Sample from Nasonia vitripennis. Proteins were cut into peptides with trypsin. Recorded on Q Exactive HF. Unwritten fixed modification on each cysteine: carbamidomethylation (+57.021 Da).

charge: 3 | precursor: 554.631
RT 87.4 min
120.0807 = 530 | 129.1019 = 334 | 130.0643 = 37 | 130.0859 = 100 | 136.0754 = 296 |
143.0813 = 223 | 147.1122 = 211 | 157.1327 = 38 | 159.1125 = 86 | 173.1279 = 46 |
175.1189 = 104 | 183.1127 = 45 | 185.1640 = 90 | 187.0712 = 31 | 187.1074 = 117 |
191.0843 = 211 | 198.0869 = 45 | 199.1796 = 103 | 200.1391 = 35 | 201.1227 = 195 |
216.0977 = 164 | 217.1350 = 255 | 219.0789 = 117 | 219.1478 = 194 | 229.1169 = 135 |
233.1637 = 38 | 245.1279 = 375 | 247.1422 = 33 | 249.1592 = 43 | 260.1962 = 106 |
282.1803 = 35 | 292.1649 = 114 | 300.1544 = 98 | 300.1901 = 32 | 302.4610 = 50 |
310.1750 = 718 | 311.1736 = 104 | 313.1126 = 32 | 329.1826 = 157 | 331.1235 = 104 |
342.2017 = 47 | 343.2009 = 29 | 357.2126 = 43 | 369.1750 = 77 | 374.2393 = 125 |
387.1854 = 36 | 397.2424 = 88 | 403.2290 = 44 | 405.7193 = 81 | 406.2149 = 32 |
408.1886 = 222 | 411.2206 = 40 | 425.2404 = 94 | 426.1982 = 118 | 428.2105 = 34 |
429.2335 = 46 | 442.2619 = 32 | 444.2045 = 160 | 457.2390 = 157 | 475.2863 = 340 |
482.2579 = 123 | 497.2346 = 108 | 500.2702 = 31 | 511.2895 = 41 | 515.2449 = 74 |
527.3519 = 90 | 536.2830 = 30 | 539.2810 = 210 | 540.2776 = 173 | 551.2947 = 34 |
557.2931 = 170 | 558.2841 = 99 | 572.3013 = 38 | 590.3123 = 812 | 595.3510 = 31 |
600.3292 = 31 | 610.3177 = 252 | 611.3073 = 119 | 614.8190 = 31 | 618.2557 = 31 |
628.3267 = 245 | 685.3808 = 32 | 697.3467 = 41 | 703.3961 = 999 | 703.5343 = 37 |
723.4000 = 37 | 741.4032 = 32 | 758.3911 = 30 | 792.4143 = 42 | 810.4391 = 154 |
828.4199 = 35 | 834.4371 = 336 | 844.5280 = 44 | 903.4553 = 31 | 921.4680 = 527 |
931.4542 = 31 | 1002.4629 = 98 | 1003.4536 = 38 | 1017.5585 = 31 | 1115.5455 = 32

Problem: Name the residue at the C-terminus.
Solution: Lysine (K).

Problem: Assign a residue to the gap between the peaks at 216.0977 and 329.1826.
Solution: Delta = 113.0849; match: leucine or isoleucine (L/I) (residue mass 113.0841).

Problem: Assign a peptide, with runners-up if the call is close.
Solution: QSLIDALSMIDTNLK
Est. probability: 0.99
Could also be: none found

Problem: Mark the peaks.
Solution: 129.1019 -> y(1)-H2O+, 130.0859 -> y(1)-NH3+, 147.1122 -> y(1)+, 173.1279 -> internal SL-CO, 183.1127 -> internal SL-H2O, 187.0712 -> internal DA, 191.0843 -> internal SM-CO, 198.0869 -> b(2)-H2O+, 201.1227 -> internal SL, 216.0977 -> b(2)+, 219.0789 -> internal SM, 229.1169 -> internal ID, 260.1962 -> y(2)+, 300.1544 -> internal IDA, 311.1736 -> b(3)-H2O+, 313.1126 -> internal DTN-H2O, 329.1826 -> b(3)+, 331.1235 -> internal DTN, 342.2017 -> internal LID, 343.2009 -> y(6)-H2O++, 357.2126 -> y(3)-NH3+, 374.2393 -> y(3)+, 387.1854 -> internal DALS, 425.2404 -> b(4)-NH3+, 429.2335 -> internal SLID, 442.2619 -> b(4)+, 444.2045 -> internal IDTN, 475.2863 -> y(4)+, 539.2810 -> b(5)-H2O+, 557.2931 -> b(5)+, 572.3013 -> y(5)-H2O+, 590.3123 -> y(5)+, 600.3292 -> a(6)+, 610.3177 -> b(6)-H2O+, 611.3073 -> b(6)-NH3+, 628.3267 -> b(6)+, 685.3808 -> y(6)-H2O+, 703.3961 -> y(6)+, 723.4000 -> b(7)-H2O+, 810.4391 -> b(8)-H2O+, 834.4371 -> y(7)+, 903.4553 -> y(8)-H2O+, 921.4680 -> y(8)+

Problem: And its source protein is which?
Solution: RRM domain-containing protein (100115497, A0A7M7M6K2), residues 131 to 145.

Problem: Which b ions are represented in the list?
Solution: b2, b3, b4, b5 and b6.

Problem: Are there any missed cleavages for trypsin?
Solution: Zero.